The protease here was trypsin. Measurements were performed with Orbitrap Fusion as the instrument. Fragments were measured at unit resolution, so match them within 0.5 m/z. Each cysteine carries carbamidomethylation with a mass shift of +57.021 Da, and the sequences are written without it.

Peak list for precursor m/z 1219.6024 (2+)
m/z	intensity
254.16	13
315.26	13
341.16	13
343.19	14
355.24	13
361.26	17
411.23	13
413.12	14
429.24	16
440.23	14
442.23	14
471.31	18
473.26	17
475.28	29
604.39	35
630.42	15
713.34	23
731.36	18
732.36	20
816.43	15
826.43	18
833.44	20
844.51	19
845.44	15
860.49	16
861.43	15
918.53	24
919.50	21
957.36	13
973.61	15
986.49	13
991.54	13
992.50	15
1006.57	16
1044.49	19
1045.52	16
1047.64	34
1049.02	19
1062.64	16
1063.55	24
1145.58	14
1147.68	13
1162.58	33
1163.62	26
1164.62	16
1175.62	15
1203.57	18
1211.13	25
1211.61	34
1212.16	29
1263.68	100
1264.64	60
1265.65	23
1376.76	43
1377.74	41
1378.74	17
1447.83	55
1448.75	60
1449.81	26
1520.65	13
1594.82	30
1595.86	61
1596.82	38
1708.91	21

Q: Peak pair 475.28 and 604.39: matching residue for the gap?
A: A gap of 129.11 fits glutamate (E), residue mass 129.04.

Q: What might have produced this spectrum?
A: ITGAGGGGCIFALTDESNLENTIK
Conf.: 0.99

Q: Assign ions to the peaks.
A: {"y3": 361.26, "y4": 475.28, "y5": 604.39, "y8": 918.53, "y9": 1047.64, "y10": 1162.58, "y11": 1263.68, "y12": 1376.76, "y13": 1447.83, "y14": 1594.82, "b4": 343.19, "b9": 731.36, "b10": 844.51, "b11": 991.54, "b12": 1062.64, "b13": 1175.62, "b16": 1520.65, "y10-NH3": 1145.58, "b3-H2O": 254.16, "b6-NH3": 440.23, "b9-H2O": 713.34, "b10-H2O": 826.43, "b12-H2O": 1044.49, "a4": 315.26, "a6": 429.24, "a10": 816.43, "a13": 1147.68, "y10 isotope": 1163.62, "y11 isotope": 1264.64, "y12 isotope": 1377.74, "y13 isotope": 1448.75}

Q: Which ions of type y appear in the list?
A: y3, y4, y5, y8, y9, y10, y11, y12, y13 and y14.